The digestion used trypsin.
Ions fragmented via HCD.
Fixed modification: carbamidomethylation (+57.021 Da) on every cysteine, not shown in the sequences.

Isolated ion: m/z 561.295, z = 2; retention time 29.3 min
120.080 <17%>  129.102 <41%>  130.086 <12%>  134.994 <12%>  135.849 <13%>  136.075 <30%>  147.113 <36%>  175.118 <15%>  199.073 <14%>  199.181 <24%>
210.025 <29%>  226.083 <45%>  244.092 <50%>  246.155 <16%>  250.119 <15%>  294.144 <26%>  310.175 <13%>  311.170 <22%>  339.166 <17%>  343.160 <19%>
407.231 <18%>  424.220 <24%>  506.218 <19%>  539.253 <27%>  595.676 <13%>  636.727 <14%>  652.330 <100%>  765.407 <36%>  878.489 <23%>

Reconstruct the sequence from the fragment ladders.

Neutral mass 1120.575 Da (precursor m/z 561.295, 2+).

y ions read from the C-terminal end; the starting point is water plus a proton (19.018):
y1 147.113: +128.095 = K
y2 310.175: +163.062 = Y
y3 424.220: +114.045 = N
y4 539.253: +115.033 = D
y5 652.330: +113.077 = L/I
y6 765.407: +113.077 = L/I
y7 878.489: +113.082 = L/I
Subtract the last y ion from the whole peptide (MH+): 243.09 = a mass that would fit D + Q, or E + N, or G + W

These steps get as far as [243.09 Da]LLLDNYK, leaving the gaps open. L = Leu or Ile.

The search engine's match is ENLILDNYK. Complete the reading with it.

243.09 = EN (calculated 243.086)
Its calculated mass is 1120.576 Da, and the precursor gives 1120.575.

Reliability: 99%
Labelled peaks: y5 at 652.330 | b2 at 244.092 | b2-H2O at 226.083 | y1-H2O at 129.102 | y6 at 765.407 | y1 at 147.113 | imm Y at 136.075 | y4 at 539.253 | y3 at 424.220 | y7 at 878.489 | internal LDN at 343.160 | b3-H2O at 339.166 | y2 at 310.175 | y1-NH3 at 130.086